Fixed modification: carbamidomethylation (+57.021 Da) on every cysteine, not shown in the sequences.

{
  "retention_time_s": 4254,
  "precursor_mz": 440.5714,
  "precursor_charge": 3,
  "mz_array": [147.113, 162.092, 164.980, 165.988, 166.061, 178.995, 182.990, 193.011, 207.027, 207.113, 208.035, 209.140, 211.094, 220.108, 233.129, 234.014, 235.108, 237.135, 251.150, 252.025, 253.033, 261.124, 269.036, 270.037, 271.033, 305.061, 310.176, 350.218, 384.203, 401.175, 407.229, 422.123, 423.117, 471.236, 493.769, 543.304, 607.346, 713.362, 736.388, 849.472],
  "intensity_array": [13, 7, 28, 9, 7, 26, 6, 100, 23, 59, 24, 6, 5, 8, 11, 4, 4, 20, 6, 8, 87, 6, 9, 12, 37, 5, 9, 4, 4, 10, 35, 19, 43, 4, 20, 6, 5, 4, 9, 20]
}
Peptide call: SFVHLESLPYK - 0.99
Modified residues: none; Matched intensity: 27%; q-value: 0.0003; Protein match: Alpha-2-macroglobulin-P (A2m, Q6GQT1); Location: 463-473; Organism: Mus musculus; Observed mass: 1318.692 Da
What each peak is: 207.113 a2 | 407.229 y3 | 849.472 y7 | 493.769 y8^2+ | 147.113 y1 | 736.388 y6 | 310.176 y2 | 543.304 y9^2+ | 607.346 y5 | 471.236 b4 | 384.203 int. FVH | 235.108 b2 | 350.218 int. VHL | 713.362 b6

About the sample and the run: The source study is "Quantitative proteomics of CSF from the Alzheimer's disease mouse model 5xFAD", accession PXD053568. Organism(s): Mus musculus. The proteins were cleaved with trypsin. Spectra were recorded on Q Exactive HF using HCD fragmentation.